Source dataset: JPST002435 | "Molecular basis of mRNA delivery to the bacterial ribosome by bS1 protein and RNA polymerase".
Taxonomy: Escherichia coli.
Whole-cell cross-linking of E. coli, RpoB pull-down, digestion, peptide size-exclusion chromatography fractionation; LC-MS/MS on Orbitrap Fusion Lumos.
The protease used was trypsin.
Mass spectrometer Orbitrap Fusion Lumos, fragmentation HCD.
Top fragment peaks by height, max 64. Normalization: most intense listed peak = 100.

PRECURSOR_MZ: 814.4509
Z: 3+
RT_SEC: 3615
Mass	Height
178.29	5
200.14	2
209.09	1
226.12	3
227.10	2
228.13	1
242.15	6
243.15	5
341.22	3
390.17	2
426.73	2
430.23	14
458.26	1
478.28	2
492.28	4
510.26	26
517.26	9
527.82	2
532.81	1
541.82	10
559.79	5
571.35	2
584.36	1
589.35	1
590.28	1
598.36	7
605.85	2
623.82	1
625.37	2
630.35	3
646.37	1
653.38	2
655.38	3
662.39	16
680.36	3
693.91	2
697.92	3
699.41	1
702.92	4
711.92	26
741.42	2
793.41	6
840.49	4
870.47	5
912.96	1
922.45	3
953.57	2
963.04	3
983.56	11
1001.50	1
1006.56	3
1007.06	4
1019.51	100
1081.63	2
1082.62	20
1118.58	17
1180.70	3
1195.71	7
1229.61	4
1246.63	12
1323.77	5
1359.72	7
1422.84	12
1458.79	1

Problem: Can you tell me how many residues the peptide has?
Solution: It has 23 residues.

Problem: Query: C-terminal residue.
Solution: K, that is, lysine.

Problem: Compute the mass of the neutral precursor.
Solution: By the relation M = (m/z − 1.00728) × 3, M is 2440.331 Da.

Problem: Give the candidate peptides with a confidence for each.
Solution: NKPATLSTGLVIQVPEYLSPGEK (confident, 99%)

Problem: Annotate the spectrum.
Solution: y4 (430.23), y5 (517.26), y6 (630.35), y7 (793.41), y8 (922.45), y9 (1019.51), y9++ (510.26), y10 (1118.58), y10++ (559.79), y11 (1246.63), y11++ (623.82), y12 (1359.72), y12++ (680.36), y13 (1458.79), b2 (243.15), b6 (625.37), b9 (870.47), b10 (983.56), b10++ (492.28), b11 (1082.62), b11++ (541.82), b12 (1195.71), b12++ (598.36), b13 (1323.77), b13++ (662.39), b14 (1422.84), b14++ (711.92), b18++ (963.04), b19++ (1006.56), y9-H2O (1001.50), y11-NH3 (1229.61), y19-H2O++ (1007.06), b2-NH3 (226.12), b9-H2O++ (426.73), b11-H2O++ (532.81), b12-H2O++ (589.35), b13-H2O++ (653.38), b14-H2O++ (702.92), internal-QV-CO (200.14), internal-PE-H2O (209.09), internal-PE (227.10), internal-QV (228.13), internal-IQ (242.15), internal-VIQ (341.22), internal-PEY (390.17), internal-PEYLS (590.28)

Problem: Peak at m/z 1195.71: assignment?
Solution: The ion b12 accounts for m/z 1195.71: the first 12 residues (NKPATLSTGLVI), charge 1+.